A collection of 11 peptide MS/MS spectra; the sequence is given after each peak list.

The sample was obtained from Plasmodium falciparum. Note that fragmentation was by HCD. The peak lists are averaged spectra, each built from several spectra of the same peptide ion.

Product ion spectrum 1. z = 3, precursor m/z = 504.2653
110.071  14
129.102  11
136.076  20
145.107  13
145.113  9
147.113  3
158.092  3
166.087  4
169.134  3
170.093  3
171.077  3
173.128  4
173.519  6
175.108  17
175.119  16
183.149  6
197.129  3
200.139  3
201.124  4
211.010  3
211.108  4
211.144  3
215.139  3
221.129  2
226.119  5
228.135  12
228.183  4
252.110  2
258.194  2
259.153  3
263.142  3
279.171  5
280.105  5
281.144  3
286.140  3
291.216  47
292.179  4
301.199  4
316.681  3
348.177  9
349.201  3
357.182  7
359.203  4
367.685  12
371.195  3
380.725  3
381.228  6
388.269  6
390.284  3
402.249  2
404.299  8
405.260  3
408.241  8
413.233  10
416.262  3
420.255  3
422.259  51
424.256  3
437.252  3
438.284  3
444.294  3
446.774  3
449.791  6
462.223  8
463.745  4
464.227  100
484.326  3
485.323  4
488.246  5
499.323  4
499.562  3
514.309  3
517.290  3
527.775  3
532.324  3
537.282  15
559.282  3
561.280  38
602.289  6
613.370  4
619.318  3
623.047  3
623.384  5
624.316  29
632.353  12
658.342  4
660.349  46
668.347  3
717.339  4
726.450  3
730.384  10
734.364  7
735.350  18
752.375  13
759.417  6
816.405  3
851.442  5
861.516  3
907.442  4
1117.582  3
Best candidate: (+144.10)-FGDPVVQSDMK(+144.10) 0.99
Ion assignments: 145.107 [cleaved tag] | 169.134 [int PV-CO] | 197.129 [int PV] | 200.139 [int VQ-CO] | 228.135 [int VQ] | 291.216 [y(1)] | 292.179 [b(1)] | 349.201 [b(2)] | 367.685 [y(5)-H2O^2] | 422.259 [y(2)] | 424.256 [int PVVQ] | 464.227 [b(3)] | 537.282 [y(3)] | 561.280 [b(4)] | 624.316 [y(4)] | 632.353 [a(5)] | 660.349 [b(5)] | 734.364 [y(5)-H2O] | 735.350 [y(5)-NH3] | 752.375 [y(5)] | 759.417 [b(6)] | 851.442 [y(6)]

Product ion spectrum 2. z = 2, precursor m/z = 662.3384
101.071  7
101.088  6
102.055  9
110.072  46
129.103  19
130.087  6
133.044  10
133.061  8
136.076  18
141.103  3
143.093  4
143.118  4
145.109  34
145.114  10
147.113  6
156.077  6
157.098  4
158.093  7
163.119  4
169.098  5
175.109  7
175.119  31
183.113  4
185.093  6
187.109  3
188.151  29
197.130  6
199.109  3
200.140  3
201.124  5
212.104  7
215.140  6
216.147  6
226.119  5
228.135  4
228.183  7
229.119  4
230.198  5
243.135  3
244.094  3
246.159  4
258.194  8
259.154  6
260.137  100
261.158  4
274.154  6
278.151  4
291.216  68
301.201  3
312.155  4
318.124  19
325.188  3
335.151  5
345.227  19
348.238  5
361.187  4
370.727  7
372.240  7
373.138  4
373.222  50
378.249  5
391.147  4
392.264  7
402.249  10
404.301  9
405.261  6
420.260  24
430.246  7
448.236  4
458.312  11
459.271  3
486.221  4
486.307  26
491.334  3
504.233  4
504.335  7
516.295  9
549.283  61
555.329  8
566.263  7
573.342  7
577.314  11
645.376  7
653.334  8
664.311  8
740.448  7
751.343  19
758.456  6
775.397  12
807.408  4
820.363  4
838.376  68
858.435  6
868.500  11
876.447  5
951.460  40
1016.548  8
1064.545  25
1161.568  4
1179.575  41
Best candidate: (+144.10)-DILSSDTLC(+57.02)R 0.99
Ion assignments: 133.044 [immonium C(cam)] | 145.109 [cleaved tag] | 158.093 [y(1)-NH3] | 175.119 [y(1)] | 183.113 [int LS-H2O] | 197.130 [int TL-H2O] | 201.124 [int LS] | 215.140 [int TL] | 260.137 [b(1)] | 318.124 [y(2)-NH3] | 335.151 [y(2)] | 345.227 [a(2)] | 373.222 [b(2)] | 391.147 [int SSDT] | 448.236 [y(3)] | 458.312 [a(3)] | 486.307 [b(3)] | 549.283 [y(4)] | 555.329 [b(4)-H2O] | 573.342 [b(4)] | 653.334 [precursor-H2O^2] | 664.311 [y(5)] | 751.343 [y(6)] | 775.397 [b(6)] | 820.363 [y(7)-H2O] | 838.376 [y(7)] | 858.435 [b(7)-H2O] | 876.447 [b(7)] | 951.460 [y(8)] | 1064.545 [y(9)]

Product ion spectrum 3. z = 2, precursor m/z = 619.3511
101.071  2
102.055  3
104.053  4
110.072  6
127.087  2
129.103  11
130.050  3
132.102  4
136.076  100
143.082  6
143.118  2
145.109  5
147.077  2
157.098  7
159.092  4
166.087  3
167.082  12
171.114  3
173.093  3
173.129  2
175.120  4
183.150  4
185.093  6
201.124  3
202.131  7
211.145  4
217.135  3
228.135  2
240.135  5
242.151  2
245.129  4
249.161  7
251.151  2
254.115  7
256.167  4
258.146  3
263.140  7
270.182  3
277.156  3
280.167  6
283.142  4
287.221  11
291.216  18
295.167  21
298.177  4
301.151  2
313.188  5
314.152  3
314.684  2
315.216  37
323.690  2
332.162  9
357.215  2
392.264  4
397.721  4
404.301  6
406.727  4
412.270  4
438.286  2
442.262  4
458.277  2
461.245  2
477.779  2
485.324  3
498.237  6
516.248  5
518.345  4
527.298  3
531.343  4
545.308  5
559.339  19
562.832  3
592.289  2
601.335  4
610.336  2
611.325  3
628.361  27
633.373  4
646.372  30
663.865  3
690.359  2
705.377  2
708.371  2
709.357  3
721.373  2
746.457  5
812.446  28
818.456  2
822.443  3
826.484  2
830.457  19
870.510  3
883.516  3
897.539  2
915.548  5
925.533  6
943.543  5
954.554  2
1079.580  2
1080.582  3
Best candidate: (+144.10)-GIPFSPSLYL 0.99
Ion assignments: 132.102 [y(1)] | 136.076 [immonium Y] | 145.109 [cleaved tag] | 157.098 [int SP-CO] | 167.082 [int SP-H2O] | 173.129 [int SL-CO] | 183.150 [int IP-CO] | 185.093 [int SP] | 201.124 [int SL] | 202.131 [b(1)] | 211.145 [int IP] | 217.135 [int PF-CO] | 245.129 [int PF] | 277.156 [y(2)-H2O] | 280.167 [int PSL-H2O] | 287.221 [a(2)] | 295.167 [y(2)] | 298.177 [int PSL] | 314.152 [int PFS-H2O] | 315.216 [b(2)] | 332.162 [int PFS] | 412.270 [b(3)] | 461.245 [int PSLY] | 516.248 [int PFSPS] | 531.343 [a(4)] | 559.339 [b(4)] | 628.361 [b(5)-H2O] | 646.372 [b(5)] | 812.446 [b(7)-H2O] | 830.457 [b(7)] | 915.548 [a(8)] | 925.533 [b(8)-H2O] | 943.543 [b(8)]

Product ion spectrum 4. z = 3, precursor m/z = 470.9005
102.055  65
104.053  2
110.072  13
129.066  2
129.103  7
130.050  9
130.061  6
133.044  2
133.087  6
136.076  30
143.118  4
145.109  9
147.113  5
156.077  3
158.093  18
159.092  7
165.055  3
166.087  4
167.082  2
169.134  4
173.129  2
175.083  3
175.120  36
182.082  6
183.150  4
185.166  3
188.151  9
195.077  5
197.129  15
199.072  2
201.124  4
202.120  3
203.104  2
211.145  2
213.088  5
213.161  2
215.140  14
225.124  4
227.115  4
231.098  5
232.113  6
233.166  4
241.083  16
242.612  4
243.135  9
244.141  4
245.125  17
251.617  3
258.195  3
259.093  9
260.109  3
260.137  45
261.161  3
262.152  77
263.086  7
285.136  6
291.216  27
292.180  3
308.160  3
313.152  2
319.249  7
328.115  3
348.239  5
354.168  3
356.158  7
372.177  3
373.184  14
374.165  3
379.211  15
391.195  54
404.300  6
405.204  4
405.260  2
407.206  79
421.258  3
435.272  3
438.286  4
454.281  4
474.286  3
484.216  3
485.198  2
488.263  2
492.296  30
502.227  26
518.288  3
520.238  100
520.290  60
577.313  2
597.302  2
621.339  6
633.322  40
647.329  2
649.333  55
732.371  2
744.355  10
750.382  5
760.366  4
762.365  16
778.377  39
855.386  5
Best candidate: (+144.10)-DFLEELEESR 0.99
Ion assignments: 102.055 [immonium E] | 145.109 [cleaved tag] | 158.093 [y(1)-NH3] | 175.120 [y(1)] | 215.140 [int LE-CO] | 225.124 [int LE-H2O] | 231.098 [int EE-CO] | 233.166 [int FL-CO] | 241.083 [int EE-H2O] | 243.135 [int LE] | 244.141 [y(2)-H2O] | 245.125 [y(2)-NH3] | 251.617 [y(4)-H2O^2] | 259.093 [int EE] | 260.137 [b(1)] | 261.161 [int FL] | 262.152 [y(2)] | 308.160 [y(5)-H2O^2] | 354.168 [int LEE-H2O] | 372.177 [int LEE] | 373.184 [y(3)-H2O] | 374.165 [y(3)-NH3] | 379.211 [a(2)] | 391.195 [y(3)] | 407.206 [b(2)] | 492.296 [a(3)] | 502.227 [y(4)-H2O] | 520.238 [y(4)] | 520.290 [b(3)] | 621.339 [a(4)] | 633.322 [y(5)] | 649.333 [b(4)] | 744.355 [y(6)-H2O] | 750.382 [a(5)] | 760.366 [b(5)-H2O] | 762.365 [y(6)] | 778.377 [b(5)]

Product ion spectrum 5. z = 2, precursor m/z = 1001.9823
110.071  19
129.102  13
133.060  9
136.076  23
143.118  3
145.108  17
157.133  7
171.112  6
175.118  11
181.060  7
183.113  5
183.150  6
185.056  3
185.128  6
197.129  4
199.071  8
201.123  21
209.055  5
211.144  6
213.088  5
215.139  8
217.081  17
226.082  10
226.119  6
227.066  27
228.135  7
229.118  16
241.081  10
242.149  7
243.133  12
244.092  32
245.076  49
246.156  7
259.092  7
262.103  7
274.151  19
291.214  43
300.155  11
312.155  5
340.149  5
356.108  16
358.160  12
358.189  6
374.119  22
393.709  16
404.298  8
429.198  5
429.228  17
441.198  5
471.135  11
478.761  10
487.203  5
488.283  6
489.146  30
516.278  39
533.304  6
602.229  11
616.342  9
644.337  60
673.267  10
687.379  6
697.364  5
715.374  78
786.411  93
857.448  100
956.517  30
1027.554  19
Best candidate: (+144.10)-ELEQAAAVAIDEEDIEN 0.99
Ion assignments: 133.060 [y(1)] | 143.118 [int AV-CO] | 145.108 [cleaved tag] | 157.133 [int AI-CO] | 171.112 [int AV] | 185.128 [int AI] | 201.123 [int ID-CO] | 215.139 [int LE-CO] | 229.118 [int ID] | 241.081 [int EE-H2O] | 242.149 [int AAV] | 243.133 [int LE] | 244.092 [y(2)-H2O] | 245.076 [y(2)-NH3] | 246.156 [a(1)] | 259.092 [int EE] | 262.103 [y(2)] | 274.151 [b(1)] | 300.155 [int AID] | 356.108 [int DEE-H2O] | 358.160 [y(3)-NH3] | 374.119 [int DEE] | 429.198 [int AIDE] | 487.203 [int IDEE] | 488.283 [a(3)] | 489.146 [int DEED] | 516.278 [b(3)] | 602.229 [y(5)-NH3] | 616.342 [a(4)] | 644.337 [b(4)] | 687.379 [a(5)] | 697.364 [b(5)-H2O] | 715.374 [b(5)] | 786.411 [b(6)] | 857.448 [b(7)] | 956.517 [b(8)] | 1027.554 [b(9)]

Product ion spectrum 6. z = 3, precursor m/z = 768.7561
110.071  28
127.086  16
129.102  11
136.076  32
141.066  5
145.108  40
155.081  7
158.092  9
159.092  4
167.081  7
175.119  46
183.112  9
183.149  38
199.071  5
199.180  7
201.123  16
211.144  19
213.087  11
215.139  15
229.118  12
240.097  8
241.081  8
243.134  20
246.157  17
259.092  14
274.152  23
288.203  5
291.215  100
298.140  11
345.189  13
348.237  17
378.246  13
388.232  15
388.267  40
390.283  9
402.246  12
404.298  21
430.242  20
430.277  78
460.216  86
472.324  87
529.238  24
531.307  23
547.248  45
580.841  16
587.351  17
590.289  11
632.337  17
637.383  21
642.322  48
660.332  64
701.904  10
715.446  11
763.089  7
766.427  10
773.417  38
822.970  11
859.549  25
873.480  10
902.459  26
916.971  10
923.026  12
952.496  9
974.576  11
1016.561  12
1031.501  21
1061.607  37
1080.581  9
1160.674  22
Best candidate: (+144.10)-EADSLIEELVSDK(+144.10)DAIIR 0.99
Ion assignments: 145.108 [cleaved tag] | 158.092 [y(1)-NH3] | 175.119 [y(1)] | 183.112 [int SL-H2O] | 201.123 [int SL] | 215.139 [int IE-CO] | 241.081 [int EE-H2O] | 243.134 [int IE] | 246.157 [a(1)] | 259.092 [int EE] | 274.152 [b(1)] | 288.203 [y(2)] | 345.189 [b(2)] | 388.232 [int DK(+144.10)] | 430.277 [y(6)^2] | 460.216 [b(3)] | 472.324 [y(4)] | 529.238 [b(4)-H2O] | 531.307 [y(8)^2] | 547.248 [b(4)] | 580.841 [y(9)^2] | 587.351 [y(5)] | 590.289 [int SDK(+144.10)D] | 632.337 [a(5)] | 637.383 [y(10)^2] | 642.322 [b(5)-H2O] | 660.332 [b(5)] | 701.904 [y(11)^2] | 766.427 [y(12)^2] | 773.417 [b(6)] | 822.970 [y(13)^2] | 859.549 [y(6)] | 902.459 [b(7)] | 916.971 [b(14)^2] | 923.026 [y(15)^2] | 952.496 [b(15)^2] | 974.576 [y(7)] | 1031.501 [b(8)] | 1061.607 [y(8)] | 1160.674 [y(9)]

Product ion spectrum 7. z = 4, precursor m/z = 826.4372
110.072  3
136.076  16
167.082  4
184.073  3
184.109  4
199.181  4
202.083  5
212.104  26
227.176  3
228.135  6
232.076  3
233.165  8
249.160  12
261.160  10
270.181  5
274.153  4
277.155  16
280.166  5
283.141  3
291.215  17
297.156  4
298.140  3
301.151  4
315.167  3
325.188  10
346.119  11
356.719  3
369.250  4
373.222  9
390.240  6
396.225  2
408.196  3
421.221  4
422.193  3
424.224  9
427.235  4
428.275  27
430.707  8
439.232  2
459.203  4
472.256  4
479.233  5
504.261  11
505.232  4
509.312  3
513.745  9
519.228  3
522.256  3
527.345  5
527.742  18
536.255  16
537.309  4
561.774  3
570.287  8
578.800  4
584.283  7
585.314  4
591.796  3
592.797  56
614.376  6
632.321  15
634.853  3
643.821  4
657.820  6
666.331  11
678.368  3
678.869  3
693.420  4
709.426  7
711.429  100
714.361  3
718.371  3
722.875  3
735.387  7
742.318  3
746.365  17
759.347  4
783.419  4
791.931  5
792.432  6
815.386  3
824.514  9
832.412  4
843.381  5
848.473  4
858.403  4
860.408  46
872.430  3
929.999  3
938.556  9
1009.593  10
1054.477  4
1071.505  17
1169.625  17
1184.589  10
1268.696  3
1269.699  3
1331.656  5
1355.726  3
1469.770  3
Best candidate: (+144.10)-EVMQNNPNIFIYLINSVC(+57.02)ANIPSVHK(+144.10) 0.99
Ion assignments: 110.072 [immonium H] | 136.076 [immonium Y] | 184.073 [int NS-H2O] | 184.109 [int NP-CO] | 199.181 [int LI-CO] | 202.083 [int NS] | 212.104 [int NP] | 227.176 [int LI] | 228.135 [int NI] | 232.076 [int C(+57.02)A] | 233.165 [int IF-CO] | 249.160 [int IY-CO] | 261.160 [int IF] | 274.153 [b(1)] | 277.155 [int IY] | 283.141 [int NSV-H2O] | 291.215 [y(1)] | 297.156 [int INS-H2O] | 301.151 [int NSV] | 315.167 [int INS] | 325.188 [int PNI] | 346.119 [int C(+57.02)AN] | 373.222 [b(2)] | 390.240 [int IYL] | 396.225 [int ANIP] | 421.221 [int PSVH] | 424.224 [int FIY] | 428.275 [y(2)] | 439.232 [int NPNI] | 459.203 [int C(+57.02)ANI] | 472.256 [int PNIF] | 504.261 [b(3)] | 527.345 [y(3)] | 537.309 [int IFIY] | 585.314 [y(9)^2] | 614.376 [y(4)] | 632.321 [b(4)] | 634.853 [y(10)^2] | 678.368 [y(11)^2] | 678.869 [y(11)^2 13C] | 693.420 [y(5)-H2O] | 711.429 [y(5)] | 718.371 [a(5)] | 735.387 [y(12)^2] | 746.365 [b(5)] | 783.419 [y(13)-NH3^2] | 791.931 [y(13)^2] | 792.432 [y(13)^2 13C] | 824.514 [y(6)] | 832.412 [a(6)] | 843.381 [b(6)-NH3] | 848.473 [y(14)^2] | 860.408 [b(6)] | 929.999 [y(15)^2] | 938.556 [y(7)] | 1009.593 [y(8)] | 1054.477 [b(8)-NH3] | 1071.505 [b(8)] | 1169.625 [y(9)] | 1184.589 [b(9)] | 1268.696 [y(10)] | 1269.699 [y(10) 13C] | 1331.656 [b(10)] | 1355.726 [y(11)] | 1469.770 [y(12)]

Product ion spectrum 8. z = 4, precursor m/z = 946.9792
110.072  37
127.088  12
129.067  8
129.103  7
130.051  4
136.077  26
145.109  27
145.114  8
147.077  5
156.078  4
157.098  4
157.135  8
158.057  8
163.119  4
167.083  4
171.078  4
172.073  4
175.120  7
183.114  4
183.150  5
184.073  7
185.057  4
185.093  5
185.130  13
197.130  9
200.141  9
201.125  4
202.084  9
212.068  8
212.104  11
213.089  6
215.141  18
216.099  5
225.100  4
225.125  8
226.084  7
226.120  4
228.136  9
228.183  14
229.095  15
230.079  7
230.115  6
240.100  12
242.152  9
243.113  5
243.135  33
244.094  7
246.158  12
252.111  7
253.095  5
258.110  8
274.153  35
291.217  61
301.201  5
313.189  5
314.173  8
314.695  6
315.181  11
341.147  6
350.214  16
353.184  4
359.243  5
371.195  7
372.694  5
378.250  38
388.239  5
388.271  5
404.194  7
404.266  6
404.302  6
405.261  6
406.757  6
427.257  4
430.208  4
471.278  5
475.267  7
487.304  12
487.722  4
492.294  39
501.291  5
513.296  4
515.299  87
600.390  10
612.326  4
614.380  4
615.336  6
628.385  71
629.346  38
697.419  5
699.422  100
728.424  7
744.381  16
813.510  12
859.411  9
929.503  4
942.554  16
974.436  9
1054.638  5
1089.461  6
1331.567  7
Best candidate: (+144.10)-EIQLALELEQTSNINK(+144.10)NNINQDDDDHNSK(+144.10) 0.99
Ion assignments: 110.072 [immonium H] | 145.109 [cleaved tag] | 157.135 [int LA-CO] | 184.073 [int SN-H2O] | 185.130 [int LA] | 200.141 [int NI-CO] | 202.084 [int SN] | 212.104 [int QT-H2O] | 215.141 [int LE-CO] | 216.099 [int QD-CO] | 225.100 [int DH-CO] | 225.125 [int LE-H2O] | 228.136 [int NI] | 229.095 [int NN] | 230.115 [int QT] | 240.100 [int EQ-H2O] | 242.152 [int IQ] | 243.113 [int NQ] | 243.135 [int LE] | 244.094 [int QD] | 246.158 [a(1)] | 252.111 [int HN] | 253.095 [int DH] | 258.110 [int EQ] | 274.153 [b(1)] | 291.217 [y(1)] | 313.189 [int QLA] | 314.173 [int ALE] | 315.181 [y(4)^2] | 353.184 [int LEQ-H2O] | 359.243 [a(2)] | 371.195 [int LEQ] | 372.694 [y(5)^2] | 378.250 [y(2)] | 427.257 [int LALE] | 430.208 [y(6)^2] | 475.267 [y(3)-NH3] | 487.304 [a(3)] | 487.722 [y(7)^2] | 492.294 [y(3)] | 501.291 [int NK(+144.10)N] | 515.299 [b(3)] | 600.390 [a(4)] | 612.326 [y(4)-NH3] | 614.380 [int NINK(+144.10)] | 615.336 [int NK(+144.10)NN] | 628.385 [b(4)] | 699.422 [b(5)] | 744.381 [y(5)] | 859.411 [y(6)] | 974.436 [y(7)] | 1054.638 [b(8)] | 1089.461 [y(8)] | 1331.567 [y(10)]

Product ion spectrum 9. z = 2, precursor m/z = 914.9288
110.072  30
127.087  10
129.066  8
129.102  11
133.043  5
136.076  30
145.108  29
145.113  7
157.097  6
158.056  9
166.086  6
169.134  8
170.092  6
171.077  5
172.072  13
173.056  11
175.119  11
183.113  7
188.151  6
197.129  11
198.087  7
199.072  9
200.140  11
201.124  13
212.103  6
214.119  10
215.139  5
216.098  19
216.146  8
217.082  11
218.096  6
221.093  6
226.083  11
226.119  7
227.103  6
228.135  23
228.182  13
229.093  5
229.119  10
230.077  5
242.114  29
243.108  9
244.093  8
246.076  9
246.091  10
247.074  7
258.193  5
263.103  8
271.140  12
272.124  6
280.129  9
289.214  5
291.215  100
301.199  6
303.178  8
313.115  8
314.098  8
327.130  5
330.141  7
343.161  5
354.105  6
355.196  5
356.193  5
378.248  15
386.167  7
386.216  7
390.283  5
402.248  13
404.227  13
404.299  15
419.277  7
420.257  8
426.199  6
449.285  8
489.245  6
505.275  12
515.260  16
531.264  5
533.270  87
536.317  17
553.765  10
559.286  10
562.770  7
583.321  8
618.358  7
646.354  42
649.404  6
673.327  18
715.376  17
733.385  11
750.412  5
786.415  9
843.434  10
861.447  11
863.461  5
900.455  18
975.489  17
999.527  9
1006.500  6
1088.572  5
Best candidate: (+144.10)-ASTEISQNLNMDTNF 0.99
Ion assignments: 145.108 [cleaved tag] | 166.086 [y(1)] | 188.151 [a(1)] | 216.146 [b(1)] | 263.103 [y(2)-NH3] | 280.129 [y(2)] | 303.178 [b(2)] | 330.141 [int SQN] | 356.193 [int QNL] | 386.216 [b(3)-H2O] | 404.227 [b(3)] | 505.275 [a(4)] | 515.260 [b(4)-H2O] | 533.270 [b(4)] | 618.358 [a(5)] | 646.354 [b(5)] | 715.376 [b(6)-H2O] | 733.385 [b(6)] | 843.434 [b(7)-H2O] | 861.447 [b(7)] | 975.489 [b(8)] | 1088.572 [b(9)]

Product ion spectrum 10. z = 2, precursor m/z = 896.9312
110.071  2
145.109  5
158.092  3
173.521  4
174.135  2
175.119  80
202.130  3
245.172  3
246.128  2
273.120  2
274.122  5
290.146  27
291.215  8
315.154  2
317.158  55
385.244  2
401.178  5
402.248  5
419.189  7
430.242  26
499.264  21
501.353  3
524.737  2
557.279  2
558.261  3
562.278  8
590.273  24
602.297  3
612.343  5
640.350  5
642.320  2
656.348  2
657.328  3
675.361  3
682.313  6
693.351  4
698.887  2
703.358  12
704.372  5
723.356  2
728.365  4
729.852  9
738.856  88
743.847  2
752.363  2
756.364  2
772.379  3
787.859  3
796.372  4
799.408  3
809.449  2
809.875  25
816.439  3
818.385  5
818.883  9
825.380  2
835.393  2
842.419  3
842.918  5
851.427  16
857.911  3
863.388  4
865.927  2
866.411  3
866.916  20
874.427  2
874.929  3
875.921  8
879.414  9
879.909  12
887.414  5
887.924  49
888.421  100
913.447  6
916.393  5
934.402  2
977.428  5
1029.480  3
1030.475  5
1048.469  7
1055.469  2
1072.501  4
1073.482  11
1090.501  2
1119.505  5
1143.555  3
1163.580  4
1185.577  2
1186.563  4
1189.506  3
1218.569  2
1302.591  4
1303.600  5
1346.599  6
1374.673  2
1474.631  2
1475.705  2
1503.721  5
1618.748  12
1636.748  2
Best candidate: (+144.10)-GDIC(+57.02)IC(+57.02)NAAVREDR 0.99
Ion assignments: 145.109 [cleaved tag] | 158.092 [y(1)-NH3] | 174.135 [a(1)] | 175.119 [y(1)] | 202.130 [b(1)] | 246.128 [int IC(+57.02)-CO] | 273.120 [y(2)-NH3] | 274.122 [int IC(+57.02)] | 290.146 [y(2)] | 317.158 [b(2)] | 401.178 [y(3)-H2O] | 402.248 [a(3)] | 419.189 [y(3)] | 430.242 [b(3)] | 557.279 [y(4)-H2O] | 558.261 [y(4)-NH3] | 562.278 [a(4)] | 590.273 [b(4)] | 602.297 [y(10)^2] | 656.348 [y(5)-H2O] | 657.328 [y(5)-NH3] | 675.361 [a(5)] | 682.313 [y(11)^2] | 703.358 [b(5)] | 704.372 [b(5) 13C] | 728.365 [y(6)-NH3] | 729.852 [y(12)-H2O^2] | 738.856 [y(12)^2] | 743.847 [b(12)-NH3^2] | 752.363 [b(12)^2] | 787.859 [y(13)-NH3^2] | 796.372 [y(13)^2] | 799.408 [y(7)-NH3] | 809.875 [b(13)^2] | 816.439 [y(7)] | 835.393 [a(6)] | 863.388 [b(6)] | 887.924 [precursor-H2O^2] | 888.421 [precursor-NH3^2] | 913.447 [y(8)-NH3] | 977.428 [b(7)] | 1048.469 [b(8)] | 1072.501 [y(9)-H2O] | 1073.482 [y(9)-NH3] | 1090.501 [y(9)] | 1119.505 [b(9)] | 1185.577 [y(10)-H2O] | 1186.563 [y(10)-NH3] | 1218.569 [b(10)] | 1346.599 [y(11)-NH3] | 1374.673 [b(11)] | 1475.705 [a(12)] | 1503.721 [b(12)] | 1618.748 [b(13)]

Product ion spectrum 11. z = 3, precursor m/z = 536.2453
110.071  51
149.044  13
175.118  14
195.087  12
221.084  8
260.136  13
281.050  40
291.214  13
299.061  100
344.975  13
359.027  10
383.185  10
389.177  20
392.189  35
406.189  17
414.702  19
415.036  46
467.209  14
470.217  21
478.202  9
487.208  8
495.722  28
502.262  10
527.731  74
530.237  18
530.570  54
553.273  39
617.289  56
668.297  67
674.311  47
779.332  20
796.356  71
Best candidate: (+144.10)-DEIDGHQDSYQR 0.99
Ion assignments: 110.071 [immonium H] | 175.118 [y(1)] | 195.087 [int GH] | 260.136 [b(1)] | 389.177 [b(2)] | 406.189 [b(6)^2] | 467.209 [y(7)^2] | 470.217 [b(7)^2] | 487.208 [y(8)-NH3^2] | 495.722 [y(8)^2] | 502.262 [b(3)] | 527.731 [b(8)^2] | 530.237 [precursor-H2O^3] | 530.570 [precursor-NH3^3] | 553.273 [y(4)] | 617.289 [b(4)] | 668.297 [y(5)] | 674.311 [b(5)] | 779.332 [y(6)-NH3] | 796.356 [y(6)]